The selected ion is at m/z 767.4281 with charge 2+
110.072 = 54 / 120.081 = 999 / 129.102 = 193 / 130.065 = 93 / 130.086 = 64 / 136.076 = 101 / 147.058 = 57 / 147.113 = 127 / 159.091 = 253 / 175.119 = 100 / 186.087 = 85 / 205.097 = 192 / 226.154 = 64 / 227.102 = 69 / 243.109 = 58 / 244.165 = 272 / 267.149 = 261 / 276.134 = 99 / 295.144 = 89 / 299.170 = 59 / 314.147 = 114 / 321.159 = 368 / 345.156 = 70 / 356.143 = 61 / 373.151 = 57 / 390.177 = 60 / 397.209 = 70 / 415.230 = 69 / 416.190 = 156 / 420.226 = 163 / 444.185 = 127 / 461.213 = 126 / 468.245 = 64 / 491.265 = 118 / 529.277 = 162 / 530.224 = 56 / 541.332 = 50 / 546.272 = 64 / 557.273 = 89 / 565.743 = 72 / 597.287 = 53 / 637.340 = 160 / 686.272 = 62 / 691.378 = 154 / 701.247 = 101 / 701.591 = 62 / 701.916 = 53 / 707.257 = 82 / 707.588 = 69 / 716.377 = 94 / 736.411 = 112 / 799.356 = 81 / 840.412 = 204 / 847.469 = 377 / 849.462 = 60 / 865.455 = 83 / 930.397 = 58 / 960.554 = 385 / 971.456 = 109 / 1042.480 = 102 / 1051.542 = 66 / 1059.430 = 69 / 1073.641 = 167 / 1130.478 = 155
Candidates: {"FGANAILGVSLAVC(+71.04)K": 0.99}
Elemental formula: C69H116N18O19S
Explained peaks:
120.081 Imm-F
129.102 y1-H2O+
130.086 y1-NH3+
147.113 y1+
186.087 int(AN)
205.097 b2+
243.109 int(GAN)
276.134 b3+
299.170 int(NAI)
314.147 int(GANA)
321.159 y2+
345.156 int(AVC(+71.04))
373.151 b4-NH3+
390.177 b4+
415.230 y8-H2O++
420.226 y3+
444.185 b5-NH3+
461.213 b5+
491.265 y4+
557.273 b6-NH3+
691.378 y6+
847.469 y8+
960.554 y9+
1073.641 y10+
Probable co-eluting peptide: ASSHSTDLMEAMAMGSVEASYK (3+, m/z 768.34): y3+ 397.209, y4+ 468.245, y5+ 597.287, b7+ 686.272, b8+ 799.356, y8+ 840.412, b9+ 930.397, y9+ 971.456, y10+ 1042.480, b11+ 1130.478

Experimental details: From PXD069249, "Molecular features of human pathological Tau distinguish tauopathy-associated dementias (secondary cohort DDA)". This sample is of Homo sapiens origin. Protease used: trypsin. The instrument in this experiment was Q Exactive HF; ions were fragmented by HCD.